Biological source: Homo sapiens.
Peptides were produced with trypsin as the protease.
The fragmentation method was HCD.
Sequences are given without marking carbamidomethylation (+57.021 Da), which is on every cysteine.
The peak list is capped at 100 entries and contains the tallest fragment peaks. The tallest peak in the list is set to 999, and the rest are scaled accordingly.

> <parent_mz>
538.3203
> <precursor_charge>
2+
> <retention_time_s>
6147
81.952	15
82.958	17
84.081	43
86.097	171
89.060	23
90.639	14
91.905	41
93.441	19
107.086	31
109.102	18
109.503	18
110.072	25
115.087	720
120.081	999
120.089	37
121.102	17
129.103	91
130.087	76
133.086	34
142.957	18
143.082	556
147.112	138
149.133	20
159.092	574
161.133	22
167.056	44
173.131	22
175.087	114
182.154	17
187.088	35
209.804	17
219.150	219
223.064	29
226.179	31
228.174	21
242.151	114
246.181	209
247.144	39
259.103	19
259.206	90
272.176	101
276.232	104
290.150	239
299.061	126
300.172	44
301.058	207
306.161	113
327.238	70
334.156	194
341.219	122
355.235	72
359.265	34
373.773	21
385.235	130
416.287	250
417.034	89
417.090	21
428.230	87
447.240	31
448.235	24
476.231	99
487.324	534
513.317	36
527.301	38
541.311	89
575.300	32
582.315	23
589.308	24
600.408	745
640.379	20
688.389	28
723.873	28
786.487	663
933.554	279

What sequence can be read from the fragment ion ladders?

Given a precursor m/z of 538.3203 and a charge of 2+, the neutral mass equals 1074.626 Da.

y series, C-terminal residue first, counted from water plus a proton (19.018):
y1 147.112: +128.094 = K
y2 246.181: +99.069 = V
y3 359.265: +113.084 = L/I
y4 416.287: +57.022 = G
y5 487.324: +71.037 = A
y6 600.408: +113.084 = L/I
y7 786.487: +186.079 = W
y8 933.554: +147.067 = F
Last y -> MH+ (whole peptide): 142.08 = perhaps A + A

The b series goes from the N-terminus, and its starting value is a proton (1.007):
b? 143.082: +142.075 = perhaps A + A
b? 290.150: +147.068 = F
b? 476.231: +186.081 = W
b? 589.308: +113.077 = L/I

Together the steps give [142.075 Da]FWLAGLVK, with each open stretch written as its mass. Leu and Ile weigh the same, so both are written L.

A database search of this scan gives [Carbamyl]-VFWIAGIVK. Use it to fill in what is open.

The gap of 142.075 is [Carbamyl]-V, calculated 142.074.
Calculated mass 1074.623 Da; observed 1074.626 Da.

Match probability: 99%
Peak assignments: 147.112 -> y1; 246.181 -> y2; 359.265 -> y3; 416.287 -> y4; 487.324 -> y5; 600.408 -> y6; 786.487 -> y7; 933.554 -> y8; 143.082 -> b1; 290.150 -> b2; 476.231 -> b3; 589.308 -> b4; 129.103 -> y1-H2O; 130.087 -> y1-NH3; 385.235 -> y7-NH3++; 115.087 -> a1; 448.235 -> a3; 242.151 -> internal-IAG; 272.176 -> internal-WI-CO; 300.172 -> internal-WI; 306.161 -> internal-FW-CO; 334.156 -> internal-FW; 341.219 -> internal-AGIV; 355.235 -> internal-IAGI; 428.230 -> internal-WIAG; 447.240 -> internal-FWI; 84.081 -> imm. K-NH3; 86.097 -> imm. L/I; 120.081 -> imm. F; 159.092 -> imm. W